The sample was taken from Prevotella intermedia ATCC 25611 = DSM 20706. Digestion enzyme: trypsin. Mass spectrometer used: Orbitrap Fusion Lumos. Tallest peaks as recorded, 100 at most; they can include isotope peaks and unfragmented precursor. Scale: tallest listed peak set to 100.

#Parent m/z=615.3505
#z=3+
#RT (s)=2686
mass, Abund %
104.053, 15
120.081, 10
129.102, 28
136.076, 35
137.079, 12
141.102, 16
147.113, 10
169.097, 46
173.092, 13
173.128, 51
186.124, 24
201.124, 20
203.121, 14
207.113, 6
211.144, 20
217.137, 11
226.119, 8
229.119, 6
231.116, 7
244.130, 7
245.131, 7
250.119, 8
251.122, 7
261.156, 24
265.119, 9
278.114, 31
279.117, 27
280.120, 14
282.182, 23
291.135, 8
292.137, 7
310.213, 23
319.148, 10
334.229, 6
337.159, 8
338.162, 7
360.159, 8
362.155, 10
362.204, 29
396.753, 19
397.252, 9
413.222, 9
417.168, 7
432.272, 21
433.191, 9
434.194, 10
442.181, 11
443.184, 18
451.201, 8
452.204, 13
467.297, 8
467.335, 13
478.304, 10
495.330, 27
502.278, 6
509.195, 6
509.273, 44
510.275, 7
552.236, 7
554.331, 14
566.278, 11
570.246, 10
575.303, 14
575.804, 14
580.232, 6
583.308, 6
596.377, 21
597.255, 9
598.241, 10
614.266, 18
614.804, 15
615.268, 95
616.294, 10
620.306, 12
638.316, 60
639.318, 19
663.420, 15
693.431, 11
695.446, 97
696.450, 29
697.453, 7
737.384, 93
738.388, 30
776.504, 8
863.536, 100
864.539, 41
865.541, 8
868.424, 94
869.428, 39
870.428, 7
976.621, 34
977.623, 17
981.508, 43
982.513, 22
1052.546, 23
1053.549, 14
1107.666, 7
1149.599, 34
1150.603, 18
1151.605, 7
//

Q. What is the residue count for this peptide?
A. Number of residues: 17.

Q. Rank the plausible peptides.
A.
* SIGKPLVPAIMVEFTNK, probability 0.99

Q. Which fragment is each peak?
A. M immonium 104.053, F immonium 120.081, y1-18 129.102, internal-PA-28 141.102, y1 147.113, internal-PA 169.097, y3-17^2 173.092, a2 173.128, internal-GK 186.124, b2 201.124, internal-MV-28 203.121, internal-PL 211.144, internal-IM-28 217.137, internal-VE 229.119, internal-MV 231.116, y2-17 244.130, internal-IM 245.131, y2 261.156, internal-PAI 282.182, internal-PLV 310.213, internal-MVE 360.159, y3 362.204, b8^2 396.753, b8^2 13C 397.252, internal-PAIM 413.222, b9^2 432.272, internal-PLVPA 478.304, y4 509.273, y4 13C 510.275, b11^2 554.331, y10^2 575.303, y10^2 13C 575.804, b6 596.377, y5-18 620.306, y5 638.316, y5 13C 639.318, b7 695.446, b7 13C 696.450, b7 13C2 697.453, y6 737.384, y6 13C 738.388, b9 863.536, b9 13C 864.539, b9 13C2 865.541, y7 868.424, y7 13C 869.428, y7 13C2 870.428, b10 976.621, b10 13C 977.623, y8 981.508, y8 13C 982.513, y9 1052.546, y9 13C 1053.549, b11 1107.666, y10 1149.599, y10 13C 1150.603, y10 13C2 1151.605

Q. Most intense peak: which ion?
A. That's b9 at m/z 863.536, in other words the first 9 residues (SIGKPLVPA), charge 1+.

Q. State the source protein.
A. Peptidase M6 (CUB97_03000, A0A2M8M7Z6), residues 148 to 164; the same sequence is also encoded elsewhere (other genes: 13).

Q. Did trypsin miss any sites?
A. None were missed.